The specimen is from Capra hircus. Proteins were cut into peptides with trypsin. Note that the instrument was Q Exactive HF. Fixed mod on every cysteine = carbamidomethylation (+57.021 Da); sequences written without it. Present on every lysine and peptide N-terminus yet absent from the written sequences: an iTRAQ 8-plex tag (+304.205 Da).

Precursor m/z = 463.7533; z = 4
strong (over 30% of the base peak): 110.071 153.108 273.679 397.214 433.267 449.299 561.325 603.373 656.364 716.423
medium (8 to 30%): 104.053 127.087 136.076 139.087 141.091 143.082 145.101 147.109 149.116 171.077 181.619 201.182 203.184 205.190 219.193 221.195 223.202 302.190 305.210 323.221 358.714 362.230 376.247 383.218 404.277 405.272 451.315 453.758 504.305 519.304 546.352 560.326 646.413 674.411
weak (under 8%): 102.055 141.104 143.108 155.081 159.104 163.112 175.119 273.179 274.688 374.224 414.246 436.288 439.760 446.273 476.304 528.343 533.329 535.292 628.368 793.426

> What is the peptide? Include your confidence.
VDHHIYMSNK (near certain, 99%)

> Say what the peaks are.
Imm-M = 104.053 | Imm-H = 110.071 | Imm-Y = 136.076 | cleaved tag = 305.210 | y4-H2O^2 = 383.218 | b4^2 = 397.214 | b1 = 404.277 | y1 = 451.315 | b5^2 = 453.758 | b2 = 519.304 | b6^2 = 535.292 | a3 = 628.368 | b3 = 656.364 | b4 = 793.426